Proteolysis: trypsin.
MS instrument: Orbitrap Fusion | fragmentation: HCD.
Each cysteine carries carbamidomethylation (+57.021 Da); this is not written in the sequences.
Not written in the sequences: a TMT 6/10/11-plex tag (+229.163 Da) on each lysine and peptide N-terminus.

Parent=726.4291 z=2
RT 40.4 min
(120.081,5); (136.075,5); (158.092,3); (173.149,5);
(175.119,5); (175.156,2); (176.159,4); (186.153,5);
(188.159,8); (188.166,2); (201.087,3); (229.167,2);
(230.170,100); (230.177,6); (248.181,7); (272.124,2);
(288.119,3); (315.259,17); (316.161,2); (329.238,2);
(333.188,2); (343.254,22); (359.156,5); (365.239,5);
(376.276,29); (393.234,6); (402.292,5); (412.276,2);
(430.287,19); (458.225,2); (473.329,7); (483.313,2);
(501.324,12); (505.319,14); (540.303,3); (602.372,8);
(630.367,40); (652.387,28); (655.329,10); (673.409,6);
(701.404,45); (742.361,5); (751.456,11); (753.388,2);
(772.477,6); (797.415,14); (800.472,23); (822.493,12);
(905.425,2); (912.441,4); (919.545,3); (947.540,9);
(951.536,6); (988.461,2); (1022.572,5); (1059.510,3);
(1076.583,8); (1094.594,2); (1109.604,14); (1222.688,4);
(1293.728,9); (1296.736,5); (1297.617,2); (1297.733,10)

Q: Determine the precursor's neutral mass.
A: 1450.844 Da, from (m/z − 1.00728) × 2.

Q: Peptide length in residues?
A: Peptide length = 9 residues.

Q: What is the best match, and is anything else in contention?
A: LSAEAVFEK
Probability: 99%

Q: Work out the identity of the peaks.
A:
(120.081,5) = immonium F; (136.075,5) = ?; (158.092,3) = ?; (173.149,5) = ?;
(175.119,5) = ?; (175.156,2) = ?; (176.159,4) = ?; (186.153,5) = ?;
(188.159,8) = ?; (188.166,2) = ?; (201.087,3) = internal AE; (229.167,2) = ?;
(230.170,100) = whole tag; (230.177,6) = ?; (248.181,7) = ?; (272.124,2) = internal AEA;
(288.119,3) = internal SAE; (315.259,17) = a1+; (316.161,2) = ?; (329.238,2) = ?;
(333.188,2) = ?; (343.254,22) = b1+; (359.156,5) = internal SAEA; (365.239,5) = ?;
(376.276,29) = y1+; (393.234,6) = ?; (402.292,5) = a2+; (412.276,2) = b2-H2O+;
(430.287,19) = b2+; (458.225,2) = ?; (473.329,7) = a3+; (483.313,2) = b3-H2O+;
(501.324,12) = b3+; (505.319,14) = y2+; (540.303,3) = ?; (602.372,8) = a4+;
(630.367,40) = b4+; (652.387,28) = y3+; (655.329,10) = ?; (673.409,6) = a5+;
(701.404,45) = b5+; (742.361,5) = ?; (751.456,11) = y4+; (753.388,2) = ?;
(772.477,6) = a6+; (797.415,14) = ?; (800.472,23) = b6+; (822.493,12) = y5+;
(905.425,2) = ?; (912.441,4) = ?; (919.545,3) = a7+; (947.540,9) = b7+;
(951.536,6) = y6+; (988.461,2) = ?; (1022.572,5) = y7+; (1059.510,3) = ?;
(1076.583,8) = b8+; (1094.594,2) = ?; (1109.604,14) = y8+; (1222.688,4) = ?;
(1293.728,9) = ?; (1296.736,5) = ?; (1297.617,2) = ?; (1297.733,10) = ?